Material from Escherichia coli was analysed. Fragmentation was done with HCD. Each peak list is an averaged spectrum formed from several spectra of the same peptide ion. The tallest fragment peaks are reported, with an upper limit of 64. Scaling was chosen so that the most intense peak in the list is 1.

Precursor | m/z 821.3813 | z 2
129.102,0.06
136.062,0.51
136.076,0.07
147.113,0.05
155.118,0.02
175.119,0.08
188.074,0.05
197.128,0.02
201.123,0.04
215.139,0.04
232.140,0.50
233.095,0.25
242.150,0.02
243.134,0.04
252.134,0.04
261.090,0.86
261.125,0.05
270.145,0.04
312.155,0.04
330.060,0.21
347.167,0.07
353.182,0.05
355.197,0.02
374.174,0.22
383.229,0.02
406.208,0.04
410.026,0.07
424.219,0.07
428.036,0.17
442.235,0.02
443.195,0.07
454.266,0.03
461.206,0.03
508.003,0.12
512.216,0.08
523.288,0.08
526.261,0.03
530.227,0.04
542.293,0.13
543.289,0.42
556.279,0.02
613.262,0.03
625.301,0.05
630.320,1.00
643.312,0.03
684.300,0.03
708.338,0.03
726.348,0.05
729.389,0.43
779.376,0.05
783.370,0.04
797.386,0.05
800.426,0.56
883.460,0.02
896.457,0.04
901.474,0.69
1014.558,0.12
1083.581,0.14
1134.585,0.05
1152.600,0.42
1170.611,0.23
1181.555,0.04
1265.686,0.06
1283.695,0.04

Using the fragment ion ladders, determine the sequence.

The precursor m/z of 821.3813 at charge 2+ translates to a neutral mass of 1640.748 Da.

Starting from water plus a proton (19.018), the y series reads from the C-terminus:
y1 175.119: +156.101 = R
y2 232.140: +57.021 = G
y3 347.167: +115.027 = D
y5 543.289: +196.122 = a mass that would fit P + V
y6 630.320: +87.031 = S
y7 729.389: +99.069 = V
y8 800.426: +71.037 = A
y9 901.474: +101.048 = T
y10 1014.558: +113.084 = L/I
y11 1181.555: +166.997 = S(+79.97)
MH+ exceeds the last y ion by 460.20, corresponding to an unread stretch

b ladder, starting at 1.007 for a proton, read from the N-terminus:
b2 261.090: +260.083 = a mass that would fit E + M
b3 374.174: +113.084 = L/I
b4 461.206: +87.032 = S

From these steps alone: (260.083 Da)LSS[Phospho]LTAVS(196.122 Da)DGR. L stands for leucine or isoleucine, which have the same mass.

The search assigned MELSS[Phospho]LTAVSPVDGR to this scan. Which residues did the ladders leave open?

ME accounts for the 260.083 gap (calc. 260.083).
PV accounts for the 196.122 gap (calc. 196.121).
Total: 1640.748 Da calculated, 1640.748 Da from the precursor.

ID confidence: confident
Annotation:
* 175.12 = y1
* 232.14 = y2
* 347.17 = y3
* 543.29 = y5
* 630.32 = y6
* 729.39 = y7
* 800.43 = y8
* 901.47 = y9
* 1014.56 = y10
* 1181.56 = y11
* 261.09 = b2
* 374.17 = b3
* 461.21 = b4
* 526.26 = y5-NH3
* 883.46 = y9-H2O
* 442.24 = y9-H2O²⁺
* 1083.58 = y11-H3PO4
* 542.29 = y11-H3PO4²⁺
* 1170.61 = y12-H3PO4
* 1283.70 = y13-H3PO4
* 443.20 = b4-H2O
* 530.23 = b5-H3PO4
* 643.31 = b6-H3PO4
* 233.10 = a2
* 197.13 = PV internal
* 201.12 = LS internal
* 215.14 = LT internal
* 243.13 = EL internal
* 312.16 = PVD internal
* 355.20 = AVSP internal
* 383.23 = VSPV internal